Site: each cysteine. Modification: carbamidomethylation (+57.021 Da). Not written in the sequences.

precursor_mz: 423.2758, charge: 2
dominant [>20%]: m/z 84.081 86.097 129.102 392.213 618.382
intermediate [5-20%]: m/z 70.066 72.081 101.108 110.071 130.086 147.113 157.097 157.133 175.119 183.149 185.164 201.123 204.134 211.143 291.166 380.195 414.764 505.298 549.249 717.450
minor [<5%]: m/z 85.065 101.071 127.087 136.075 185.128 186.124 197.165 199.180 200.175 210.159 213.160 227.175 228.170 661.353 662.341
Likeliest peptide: KVLLTSGK
Probability correct: 0.99
Lower-ranked matches: nothing close
Modified residues: none
Monoisotopic mass: 844.5382 Da
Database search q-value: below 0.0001
Organism: Amycolatopsis mediterranei
Measured neutral mass: 844.537 Da
Residues the ladder does not order: none
Matched peaks: {"immonium V": 72.081, "immonium K-NH3": 84.081, "immonium L/I": 86.097, "a1": 101.108, "y1-H2O": 129.102, "y1-NH3": 130.086, "y1": 147.113, "int(VL-CO)": 185.164, "y2-H2O": 186.124, "int(LL-CO)": 199.180, "a2": 200.175, "y2": 204.134, "b2-H2O": 210.159, "b2-NH3": 211.143, "int(VL)": 213.160, "int(LL)": 227.175, "b2": 228.170, "y3": 291.166, "y4": 392.213, "precursor-NH3++": 414.764, "y5": 505.298, "y6": 618.382, "y7": 717.450}

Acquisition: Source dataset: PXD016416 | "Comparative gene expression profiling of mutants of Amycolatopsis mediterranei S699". The specimen is from Amycolatopsis mediterranei S699. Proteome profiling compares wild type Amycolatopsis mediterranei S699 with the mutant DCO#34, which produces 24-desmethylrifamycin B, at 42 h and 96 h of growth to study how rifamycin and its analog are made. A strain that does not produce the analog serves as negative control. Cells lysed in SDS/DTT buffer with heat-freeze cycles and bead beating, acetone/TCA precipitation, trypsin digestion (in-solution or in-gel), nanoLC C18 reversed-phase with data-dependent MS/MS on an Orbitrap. Conditions of this sample: material: cells. The digest was prepared with trypsin. Measured on Q Exactive.